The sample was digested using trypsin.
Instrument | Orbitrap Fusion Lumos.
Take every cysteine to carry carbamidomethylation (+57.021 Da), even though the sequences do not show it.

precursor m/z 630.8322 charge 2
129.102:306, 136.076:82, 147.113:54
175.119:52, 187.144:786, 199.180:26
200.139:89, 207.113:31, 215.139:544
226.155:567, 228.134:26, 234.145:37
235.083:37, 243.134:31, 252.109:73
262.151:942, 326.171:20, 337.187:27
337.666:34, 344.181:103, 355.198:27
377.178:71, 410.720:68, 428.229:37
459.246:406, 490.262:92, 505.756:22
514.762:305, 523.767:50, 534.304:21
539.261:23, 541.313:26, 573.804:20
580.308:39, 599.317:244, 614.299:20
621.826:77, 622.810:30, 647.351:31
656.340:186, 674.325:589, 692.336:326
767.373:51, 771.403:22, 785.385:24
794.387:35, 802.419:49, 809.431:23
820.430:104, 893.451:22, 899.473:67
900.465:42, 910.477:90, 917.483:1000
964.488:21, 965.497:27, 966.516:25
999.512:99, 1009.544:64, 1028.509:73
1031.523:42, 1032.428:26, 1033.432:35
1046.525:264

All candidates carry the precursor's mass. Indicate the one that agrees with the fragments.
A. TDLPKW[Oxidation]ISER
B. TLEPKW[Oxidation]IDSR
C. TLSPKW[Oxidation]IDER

The answer is TLEPKW[Oxidation]IDSR, option B. Number of matched b and y ions: 2 for A, 16 for B and 5 for C.

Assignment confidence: 0.90
Labelled peaks: y1 at 175.12, y2 at 262.15, y3 at 377.18, y4 at 490.26, y5 at 692.34, y6 at 820.43, y6++ at 410.72, y7 at 917.48, y7++ at 459.25, y8 at 1046.53, y8++ at 523.77, y9++ at 580.31, b2 at 215.14, b3 at 344.18, b6 at 771.40, b8 at 999.51, y5-H2O at 674.33, y5-H2O++ at 337.67, y6-H2O at 802.42, y7-H2O at 899.47, y7-NH3 at 900.47, y8-H2O at 1028.51, y8-H2O++ at 514.76, b3-H2O at 326.17, a2 at 187.14, precursor-H2O++ at 621.83, int(PK) at 226.16, int(LE) at 243.13, int(EPK-H2O) at 337.19, int(EPK) at 355.20, int(PKW[Oxidation]) at 428.23, int(PKW[Oxidation]I) at 541.31, int(PKW[Oxidation]ID) at 656.34